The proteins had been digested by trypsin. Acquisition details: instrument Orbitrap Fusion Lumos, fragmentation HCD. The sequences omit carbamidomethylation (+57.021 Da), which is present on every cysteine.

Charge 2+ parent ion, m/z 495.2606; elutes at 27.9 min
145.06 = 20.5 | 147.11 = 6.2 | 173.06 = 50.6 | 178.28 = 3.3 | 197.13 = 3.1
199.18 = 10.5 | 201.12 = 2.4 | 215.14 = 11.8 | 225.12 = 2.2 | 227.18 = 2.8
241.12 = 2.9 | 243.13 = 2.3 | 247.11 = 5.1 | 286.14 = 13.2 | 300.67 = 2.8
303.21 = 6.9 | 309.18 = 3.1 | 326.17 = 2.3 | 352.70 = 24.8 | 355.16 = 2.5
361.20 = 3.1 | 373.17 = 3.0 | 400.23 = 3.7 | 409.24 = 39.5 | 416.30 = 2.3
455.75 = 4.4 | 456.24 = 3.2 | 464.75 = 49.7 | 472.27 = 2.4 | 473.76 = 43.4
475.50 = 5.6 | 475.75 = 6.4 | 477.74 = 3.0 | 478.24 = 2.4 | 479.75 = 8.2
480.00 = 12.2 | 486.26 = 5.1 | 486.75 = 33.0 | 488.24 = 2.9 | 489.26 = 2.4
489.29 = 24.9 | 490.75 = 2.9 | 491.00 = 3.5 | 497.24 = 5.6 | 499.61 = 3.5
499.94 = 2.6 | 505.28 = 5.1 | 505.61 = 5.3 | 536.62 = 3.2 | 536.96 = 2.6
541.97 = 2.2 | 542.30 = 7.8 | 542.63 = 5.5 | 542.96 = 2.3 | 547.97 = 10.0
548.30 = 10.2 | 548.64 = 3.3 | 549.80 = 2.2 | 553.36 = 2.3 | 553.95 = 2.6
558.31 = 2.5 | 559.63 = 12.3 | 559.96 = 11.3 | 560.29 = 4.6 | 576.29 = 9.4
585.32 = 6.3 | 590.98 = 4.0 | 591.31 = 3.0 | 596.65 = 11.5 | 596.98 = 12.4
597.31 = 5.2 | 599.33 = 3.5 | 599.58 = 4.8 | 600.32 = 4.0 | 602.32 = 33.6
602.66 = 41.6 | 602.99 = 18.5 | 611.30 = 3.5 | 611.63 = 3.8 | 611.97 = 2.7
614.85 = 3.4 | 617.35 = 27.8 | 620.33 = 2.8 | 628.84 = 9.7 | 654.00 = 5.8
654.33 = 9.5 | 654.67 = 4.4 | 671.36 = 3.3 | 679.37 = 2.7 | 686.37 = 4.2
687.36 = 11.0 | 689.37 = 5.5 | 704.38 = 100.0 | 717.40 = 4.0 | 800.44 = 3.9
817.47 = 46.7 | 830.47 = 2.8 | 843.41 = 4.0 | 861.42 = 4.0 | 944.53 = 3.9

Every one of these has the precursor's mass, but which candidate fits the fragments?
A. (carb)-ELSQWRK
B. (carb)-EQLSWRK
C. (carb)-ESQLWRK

Answer: A, (carb)-ELSQWRK.

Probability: 90%
Explained peaks: {"147.11": "y_1 +K", "303.21": "y_2 +R", "489.29": "y_3 +W", "617.35": "y_4 +Q", "309.18": "y_4^2", "704.38": "y_5 +S", "352.70": "y_5^2", "817.47": "y_6 +L", "409.24": "y_6^2", "173.06": "b_1 +(carb)-E", "286.14": "b_2 +L", "373.17": "b_3 +S", "843.41": "b_6 +QWR", "472.27": "y_3-NH3", "600.32": "y_4-NH3", "300.67": "y_4-NH3^2", "686.37": "y_5-H2O", "687.36": "y_5-NH3", "800.44": "y_6-NH3", "400.23": "y_6-H2O^2", "355.16": "b_3-H2O", "145.06": "a_1", "486.26": "parent-H2O^2", "486.75": "parent-NH3^2", "201.12": "int(LS)"}